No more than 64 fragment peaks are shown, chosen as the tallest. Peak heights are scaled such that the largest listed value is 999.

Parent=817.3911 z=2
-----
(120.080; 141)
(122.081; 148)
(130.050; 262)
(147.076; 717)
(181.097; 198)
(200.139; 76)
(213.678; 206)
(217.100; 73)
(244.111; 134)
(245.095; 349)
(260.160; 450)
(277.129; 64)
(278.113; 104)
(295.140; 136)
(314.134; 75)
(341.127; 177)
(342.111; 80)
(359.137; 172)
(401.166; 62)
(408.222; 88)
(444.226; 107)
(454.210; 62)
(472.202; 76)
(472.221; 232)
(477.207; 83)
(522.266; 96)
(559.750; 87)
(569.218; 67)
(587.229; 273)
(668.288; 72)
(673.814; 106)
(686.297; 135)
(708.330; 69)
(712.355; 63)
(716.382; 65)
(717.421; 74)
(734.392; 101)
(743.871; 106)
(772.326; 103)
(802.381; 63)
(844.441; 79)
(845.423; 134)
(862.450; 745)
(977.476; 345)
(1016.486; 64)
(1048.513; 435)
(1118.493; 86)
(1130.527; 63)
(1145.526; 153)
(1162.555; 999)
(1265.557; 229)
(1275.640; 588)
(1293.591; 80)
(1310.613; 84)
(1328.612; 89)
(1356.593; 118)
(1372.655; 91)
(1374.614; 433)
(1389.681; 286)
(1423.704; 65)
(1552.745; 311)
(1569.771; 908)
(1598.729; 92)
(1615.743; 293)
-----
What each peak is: 120.080 [immonium F], 130.050 [y(1)-NH3], 147.076 [y(1)], 181.097 [b(2)-CH4SO], 217.100 [a(2)], 245.095 [b(2)], 260.160 [y(2)], 295.140 [b(3)-CH4SO], 341.127 [b(3)-H2O], 342.111 [b(3)-NH3], 359.137 [b(3)], 408.222 [b(4)-CH4SO], 444.226 [a(4)], 454.210 [b(4)-H2O], 472.221 [b(4)], 522.266 [b(5)-CH4SO], 708.330 [b(7)-CH4SO], 734.392 [y(6)], 743.871 [y(13)++], 772.326 [b(7)], 845.423 [y(7)-NH3], 862.450 [y(7)], 977.476 [y(8)], 1048.513 [y(9)], 1145.526 [y(10)-NH3], 1162.555 [y(10)], 1275.640 [y(11)], 1310.613 [b(12)-CH4SO], 1372.655 [y(12)-NH3], 1374.614 [b(12)], 1389.681 [y(12)], 1423.704 [b(13)-CH4SO]
Peptide: M(ox)PNLNADQRNGFIQ
Estimated probability: 99%
PTMs: oxidation on M1; Theoretical neutral mass: 1632.7678 Da; Intensity explained: 65%; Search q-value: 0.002

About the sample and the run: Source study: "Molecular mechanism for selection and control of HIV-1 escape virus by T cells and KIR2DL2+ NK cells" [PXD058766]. The study covers Homo sapiens and Human immunodeficiency virus 1. Conditions of this sample: strain: CD4.221-C*12:02; material: B lymphoblastoid cells; treatment: HIV-1 NL4-3 infection; genotype: virus wild type; time: 3 days post infection; extract: HLA class I peptides (W6/32 immunoprecipitation); fraction: even fraction pool. Undigested sample; no protease applied. The experiment used Q Exactive HF as its mass spectrometer.